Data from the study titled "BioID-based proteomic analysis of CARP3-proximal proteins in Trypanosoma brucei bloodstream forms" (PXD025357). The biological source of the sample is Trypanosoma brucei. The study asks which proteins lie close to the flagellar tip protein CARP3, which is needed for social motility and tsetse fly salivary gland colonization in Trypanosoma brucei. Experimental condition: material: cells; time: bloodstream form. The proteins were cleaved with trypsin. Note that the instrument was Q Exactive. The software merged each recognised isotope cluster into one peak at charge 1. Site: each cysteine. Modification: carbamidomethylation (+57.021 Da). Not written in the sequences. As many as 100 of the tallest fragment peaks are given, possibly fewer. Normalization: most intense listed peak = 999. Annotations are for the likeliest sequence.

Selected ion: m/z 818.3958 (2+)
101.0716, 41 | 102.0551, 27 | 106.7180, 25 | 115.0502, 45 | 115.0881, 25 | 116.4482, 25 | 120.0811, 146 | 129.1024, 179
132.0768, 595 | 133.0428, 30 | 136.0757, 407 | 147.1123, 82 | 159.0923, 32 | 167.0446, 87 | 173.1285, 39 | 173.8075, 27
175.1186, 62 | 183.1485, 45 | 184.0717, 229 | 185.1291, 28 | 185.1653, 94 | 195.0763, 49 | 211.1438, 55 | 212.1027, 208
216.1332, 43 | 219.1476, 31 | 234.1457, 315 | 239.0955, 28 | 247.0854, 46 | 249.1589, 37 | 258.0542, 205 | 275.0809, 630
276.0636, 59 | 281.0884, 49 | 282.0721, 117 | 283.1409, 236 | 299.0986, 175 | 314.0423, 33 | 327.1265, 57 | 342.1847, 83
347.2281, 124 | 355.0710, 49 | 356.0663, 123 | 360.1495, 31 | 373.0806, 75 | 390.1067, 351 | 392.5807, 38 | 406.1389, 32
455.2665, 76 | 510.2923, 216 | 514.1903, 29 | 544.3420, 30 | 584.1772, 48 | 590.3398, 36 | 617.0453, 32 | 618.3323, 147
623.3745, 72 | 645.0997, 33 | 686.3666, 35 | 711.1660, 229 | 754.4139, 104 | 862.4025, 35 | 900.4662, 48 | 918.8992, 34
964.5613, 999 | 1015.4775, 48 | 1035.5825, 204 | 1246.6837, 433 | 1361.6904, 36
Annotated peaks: 147.1123 (y1 +K), 234.1457 (y2 +S), 347.2281 (y3 +I), 510.2923 (y4 +Y), 623.3745 (y5 +L), 754.4139 (y6 +M), 964.5613 (y8 +PL), 1035.5825 (y9 +A), 1246.6837 (y11 +PN), 275.0809 (b2 +NC), 390.1067 (b3 +D), 129.1024 (y1-H2O), 216.1332 (y2-H2O), 258.0542 (b2-NH3), 373.0806 (b3-NH3), 584.1772 (b5-NH3), 247.0854 (a2), 183.1485 (int. PL-CO), 211.1438 (int. PL), 212.1027 (int. PN), 276.0636 (int. CD), 283.1409 (int. PNA), 327.1265 (int. DPN), 342.1847 (int. PLM), 455.2665 (int. PLML), 618.3323 (int. PLMLY), 133.0428 (imm(C(cam))), 136.0757 (imm(Y))
Proposed sequence: NCDPNAPLMLYISK
Confidence: confident
Modified residues: only the fixed ones
Chemical formula: C71H114N18O22S2
Theoretical neutral mass: 1634.7796 Da
Share of listed intensity explained: 65%
Cleavages seen: 10 of 13
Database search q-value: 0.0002
Source protein: Elongation factor 2 (Tb10.70.2650, Q38BE4)